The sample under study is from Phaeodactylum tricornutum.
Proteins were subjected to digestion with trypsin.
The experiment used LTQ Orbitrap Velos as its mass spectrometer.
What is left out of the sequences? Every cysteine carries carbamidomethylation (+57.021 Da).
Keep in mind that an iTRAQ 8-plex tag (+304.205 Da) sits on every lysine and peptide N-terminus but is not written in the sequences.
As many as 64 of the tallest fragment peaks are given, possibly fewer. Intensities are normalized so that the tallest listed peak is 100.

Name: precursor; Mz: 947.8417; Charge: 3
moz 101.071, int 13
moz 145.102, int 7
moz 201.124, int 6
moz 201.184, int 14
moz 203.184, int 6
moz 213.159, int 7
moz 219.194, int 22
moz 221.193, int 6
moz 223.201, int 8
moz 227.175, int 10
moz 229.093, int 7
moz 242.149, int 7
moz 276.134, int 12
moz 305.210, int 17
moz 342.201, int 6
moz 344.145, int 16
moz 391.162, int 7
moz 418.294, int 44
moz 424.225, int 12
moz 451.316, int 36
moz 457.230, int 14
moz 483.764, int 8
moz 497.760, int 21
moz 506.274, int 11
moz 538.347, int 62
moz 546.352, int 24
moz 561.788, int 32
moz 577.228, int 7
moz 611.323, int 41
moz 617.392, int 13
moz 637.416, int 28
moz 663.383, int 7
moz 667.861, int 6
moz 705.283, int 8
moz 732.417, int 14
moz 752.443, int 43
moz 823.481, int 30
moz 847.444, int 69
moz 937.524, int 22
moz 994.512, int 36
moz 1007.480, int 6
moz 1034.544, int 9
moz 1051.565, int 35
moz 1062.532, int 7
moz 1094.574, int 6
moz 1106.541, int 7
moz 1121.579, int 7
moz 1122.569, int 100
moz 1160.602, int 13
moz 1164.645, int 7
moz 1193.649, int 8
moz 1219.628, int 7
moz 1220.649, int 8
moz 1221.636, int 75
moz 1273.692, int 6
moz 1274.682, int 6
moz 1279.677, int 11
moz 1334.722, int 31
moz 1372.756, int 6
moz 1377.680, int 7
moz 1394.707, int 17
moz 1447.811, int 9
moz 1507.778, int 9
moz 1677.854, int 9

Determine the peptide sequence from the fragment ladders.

Precursor: m/z 947.8417; charge: 3+; neutral mass: 2840.503 Da.

From the C-terminus, the y series, with water plus one proton (19.018) as its origin:
y1 451.316: +432.298 = K(+304.21)
y2 538.347: +87.031 = S
y3 637.416: +99.069 = V
y4 752.443: +115.027 = D
y5 823.481: +71.038 = A
y6 937.524: +114.043 = N
y7 1051.565: +114.041 = N
y8 1164.645: +113.080 = L/I
y9 1279.677: +115.032 = D
y10 1394.707: +115.030 = D
y11 1507.778: +113.071 = L/I
Step from the last y ion to MH+: 1333.73 = an open gap

Reading the b ions from the N-terminus, with a proton (1.007) as the start:
b1 418.294: +417.287 = L/I with the terminal +304.21
b2 546.352: +128.058 = Q
b3 617.392: +71.040 = A
b4 732.417: +115.025 = D
b5 847.444: +115.027 = D
b6 994.512: +147.068 = F
b7 1122.569: +128.057 = Q
b8 1221.636: +99.067 = V
b9 1334.722: +113.086 = L/I
b10 1447.811: +113.089 = L/I
b12 1677.854: +230.043 = perhaps D + D

The matched peptide is IQADDFQVLLDDINNADVSK, calculated mass 2840.502 Da. The ladders do not distinguish L from I.

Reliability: 0.99
What each peak is: b7 1122.57, b8 1221.64, b5 847.44, y2 538.35, b1 418.29, y4 752.44, b6 994.51, y1 451.32, y7 1051.57, b9 1334.72, y5 823.48, y3 637.42, b2 546.35, y6 937.52, whole tag 305.21, y10 1394.71, internal LDD 344.15, internal LLDD 457.23, b4 732.42, b3 617.39, immonium Q 101.07, internal FQ 276.13, y9 1279.68, internal LL 227.18, y7-NH3 1034.54, b10 1447.81, b12 1677.85, y11 1507.78, a8 1193.65, y10-NH3 1377.68, y8 1164.65, internal NN 229.09, internal VL 213.16, internal DFQ 391.16, a7 1094.57, internal LLD 342.20